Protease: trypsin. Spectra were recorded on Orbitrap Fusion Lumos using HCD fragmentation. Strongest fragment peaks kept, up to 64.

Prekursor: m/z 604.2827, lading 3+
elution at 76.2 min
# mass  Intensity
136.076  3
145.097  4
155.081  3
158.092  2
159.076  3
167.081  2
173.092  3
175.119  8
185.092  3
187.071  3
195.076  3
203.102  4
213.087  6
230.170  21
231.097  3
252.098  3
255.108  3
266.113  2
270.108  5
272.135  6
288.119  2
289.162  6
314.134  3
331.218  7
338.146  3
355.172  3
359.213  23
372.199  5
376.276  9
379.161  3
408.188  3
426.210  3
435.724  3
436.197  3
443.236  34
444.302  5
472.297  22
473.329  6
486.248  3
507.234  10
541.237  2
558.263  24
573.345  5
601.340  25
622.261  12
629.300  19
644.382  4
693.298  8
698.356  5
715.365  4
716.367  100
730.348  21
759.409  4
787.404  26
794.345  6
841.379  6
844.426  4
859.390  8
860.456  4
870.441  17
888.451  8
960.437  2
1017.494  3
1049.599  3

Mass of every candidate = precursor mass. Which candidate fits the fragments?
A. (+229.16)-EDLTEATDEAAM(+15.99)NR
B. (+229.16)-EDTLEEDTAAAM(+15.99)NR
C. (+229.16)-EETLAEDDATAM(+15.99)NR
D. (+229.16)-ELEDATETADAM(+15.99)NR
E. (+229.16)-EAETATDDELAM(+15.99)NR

D.

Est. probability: 0.99
Ion assignments:
| m/z | ion |
|---|---|
| 175.119 | y1 |
| 289.162 | y2 |
| 436.197 | y3 |
| 507.234 | y4 |
| 622.261 | y5 |
| 693.298 | y6 |
| 794.345 | y7 |
| 359.213 | b1 |
| 472.297 | b2 |
| 601.340 | b3 |
| 716.367 | b4 |
| 787.404 | b5 |
| 888.451 | b6 |
| 1017.494 | b7 |
| 158.092 | y1-NH3 |
| 272.135 | y2-NH3 |
| 372.199 | y3-CH4SO |
| 443.236 | y4-CH4SO |
| 558.263 | y5-CH4SO |
| 629.300 | y6-CH4SO |
| 338.146 | y6-H2O^2+ |
| 730.348 | y7-CH4SO |
| 859.390 | y8-CH4SO |
| 960.437 | y9-CH4SO |
| 698.356 | b4-H2O |
| 870.441 | b6-H2O |
| 331.218 | a1 |
| 444.302 | a2 |
| 573.345 | a3 |
| 759.409 | a5 |
| 860.456 | a6 |
| 145.097 | internal-AT-CO |
| 155.081 | internal-AT-H2O |
| 159.076 | internal-DA-CO |
| 173.092 | internal-AT |
| 187.071 | internal-DA |
| 203.102 | internal-TE-CO |
| 213.087 | internal-TE-H2O |
| 231.097 | internal-TE |
| 270.108 | internal-DAT-H2O |
| 288.119 | internal-DAT |
| 230.170 | cleaved tag |